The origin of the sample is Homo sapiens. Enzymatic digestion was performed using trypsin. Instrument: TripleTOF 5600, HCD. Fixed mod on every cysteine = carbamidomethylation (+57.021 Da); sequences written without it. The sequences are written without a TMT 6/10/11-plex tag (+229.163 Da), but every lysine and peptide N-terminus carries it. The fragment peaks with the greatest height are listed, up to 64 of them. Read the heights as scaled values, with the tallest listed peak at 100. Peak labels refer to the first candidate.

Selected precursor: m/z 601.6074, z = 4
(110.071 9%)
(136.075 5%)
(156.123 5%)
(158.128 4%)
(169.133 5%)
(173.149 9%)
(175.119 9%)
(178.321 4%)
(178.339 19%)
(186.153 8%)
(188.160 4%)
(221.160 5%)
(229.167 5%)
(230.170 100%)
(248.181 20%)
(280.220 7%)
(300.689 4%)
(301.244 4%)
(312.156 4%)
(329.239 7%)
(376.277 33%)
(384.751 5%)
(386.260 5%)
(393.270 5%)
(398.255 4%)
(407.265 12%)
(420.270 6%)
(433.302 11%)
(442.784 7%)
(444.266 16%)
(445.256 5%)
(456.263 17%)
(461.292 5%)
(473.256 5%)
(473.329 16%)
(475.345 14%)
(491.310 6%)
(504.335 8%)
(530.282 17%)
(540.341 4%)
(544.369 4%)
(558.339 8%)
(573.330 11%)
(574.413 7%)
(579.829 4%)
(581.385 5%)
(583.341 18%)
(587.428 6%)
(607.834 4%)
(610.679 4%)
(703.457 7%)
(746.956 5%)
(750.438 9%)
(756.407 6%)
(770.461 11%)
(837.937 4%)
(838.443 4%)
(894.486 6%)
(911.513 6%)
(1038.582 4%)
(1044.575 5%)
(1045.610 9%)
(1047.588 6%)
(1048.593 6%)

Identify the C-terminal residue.
Lysine (K)

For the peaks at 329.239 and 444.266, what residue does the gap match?
The step is 115.027; aspartate (D) has residue mass 115.027 and matches it.

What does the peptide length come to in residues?
Length: 15 residues.

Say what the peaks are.
230.170 intact tag
300.689 b3^2
301.244 a1
312.156 PVD internal
329.239 b1
376.277 y1
444.266 b2
456.263 b6^2
475.345 y2
574.413 y3
581.385 y6^2
583.341 b3-NH3
610.679 b12^3
703.457 y4
746.956 y9^2
894.486 b6-NH3
911.513 b6

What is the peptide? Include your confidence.
VDRPVDTTETKEVVK
Confidence: 99%

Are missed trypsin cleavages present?
The sequence shows 1: after K11.

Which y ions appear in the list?
y1, y2, y3, y4, y6 and y9.